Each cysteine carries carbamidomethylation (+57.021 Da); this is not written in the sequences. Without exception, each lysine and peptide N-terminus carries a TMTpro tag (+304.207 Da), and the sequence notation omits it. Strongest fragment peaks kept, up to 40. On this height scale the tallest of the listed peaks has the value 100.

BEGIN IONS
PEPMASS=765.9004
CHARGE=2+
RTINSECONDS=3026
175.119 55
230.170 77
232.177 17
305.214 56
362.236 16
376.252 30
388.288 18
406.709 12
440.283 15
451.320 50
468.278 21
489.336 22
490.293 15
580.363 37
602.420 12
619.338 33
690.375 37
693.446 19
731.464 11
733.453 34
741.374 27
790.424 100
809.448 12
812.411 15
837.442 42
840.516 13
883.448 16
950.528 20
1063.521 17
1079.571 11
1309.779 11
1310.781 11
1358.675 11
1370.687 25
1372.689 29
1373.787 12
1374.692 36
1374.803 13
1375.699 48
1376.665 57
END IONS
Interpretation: YASDAACTVLR (prob. 99%)
PTMs: only the fixed ones
Theoretical neutral mass: 1529.7833 Da
Explained intensity: 29%
Organism: Arabidopsis thaliana
Neutral mass: 1529.786 Da
Order not fixed by the main ion series: A2-D4, C7-L10
Annotation: 175.119 = y1 | 305.214 = intact tag | 440.283 = a1 | 468.278 = b1 | 741.374 = b4 | 790.424 = y7 | 812.411 = b5 | 883.448 = b6 | 1063.521 = y10

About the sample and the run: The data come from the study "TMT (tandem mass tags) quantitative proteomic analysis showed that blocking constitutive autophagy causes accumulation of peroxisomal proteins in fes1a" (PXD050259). The sample comes from Arabidopsis thaliana. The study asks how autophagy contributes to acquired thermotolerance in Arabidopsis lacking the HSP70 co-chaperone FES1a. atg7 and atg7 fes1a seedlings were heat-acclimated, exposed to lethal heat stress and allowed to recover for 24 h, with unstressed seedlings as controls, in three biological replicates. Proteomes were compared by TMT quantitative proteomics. Conditions of this sample: material: seedlings; medium: MS solid medium. Protease for the digest: trypsin. Instrument: Q Exactive HF (fragmentation by HCD).